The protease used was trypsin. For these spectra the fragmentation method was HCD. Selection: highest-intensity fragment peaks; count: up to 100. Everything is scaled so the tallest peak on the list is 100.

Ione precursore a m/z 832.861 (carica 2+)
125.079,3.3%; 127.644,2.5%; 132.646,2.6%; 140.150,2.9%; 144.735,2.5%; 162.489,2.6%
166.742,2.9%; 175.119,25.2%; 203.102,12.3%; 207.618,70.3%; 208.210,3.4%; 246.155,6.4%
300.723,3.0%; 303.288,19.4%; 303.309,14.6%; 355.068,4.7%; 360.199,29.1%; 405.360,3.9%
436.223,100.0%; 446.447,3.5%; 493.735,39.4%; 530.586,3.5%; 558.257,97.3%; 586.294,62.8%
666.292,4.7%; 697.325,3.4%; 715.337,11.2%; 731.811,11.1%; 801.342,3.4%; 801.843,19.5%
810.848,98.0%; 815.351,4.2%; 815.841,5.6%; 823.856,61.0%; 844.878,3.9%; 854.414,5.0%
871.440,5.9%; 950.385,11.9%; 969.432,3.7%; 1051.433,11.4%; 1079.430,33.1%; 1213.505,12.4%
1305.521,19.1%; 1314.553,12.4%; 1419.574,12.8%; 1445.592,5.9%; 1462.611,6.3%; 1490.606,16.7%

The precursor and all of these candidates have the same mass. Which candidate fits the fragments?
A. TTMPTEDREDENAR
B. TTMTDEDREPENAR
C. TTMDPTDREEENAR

Choice B (TTMTDEDREPENAR). Matches among the b and y ions: 10 for A, 18 for B and 10 for C.

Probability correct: 99%
Peak annotations:
m/z 175.119: y(1)
m/z 203.102: b(2)
m/z 246.155: y(2)
m/z 360.199: y(3)
m/z 436.223: y(7)++
m/z 493.735: y(8)++
m/z 558.257: y(9)++
m/z 586.294: y(5)
m/z 666.292: y(11)++
m/z 697.325: y(6)-H2O
m/z 715.337: y(6)
m/z 731.811: y(12)++
m/z 823.856: p-H2O++
m/z 854.414: y(7)-NH3
m/z 871.440: y(7)
m/z 950.385: b(8)
m/z 969.432: y(8)-NH3
m/z 1051.433: a(9)
m/z 1079.430: b(9)
m/z 1213.505: y(10)-NH3
m/z 1305.521: b(11)
m/z 1314.553: y(11)-NH3
m/z 1419.574: b(12)
m/z 1445.592: y(12)-NH3
m/z 1462.611: y(12)
m/z 1490.606: b(13)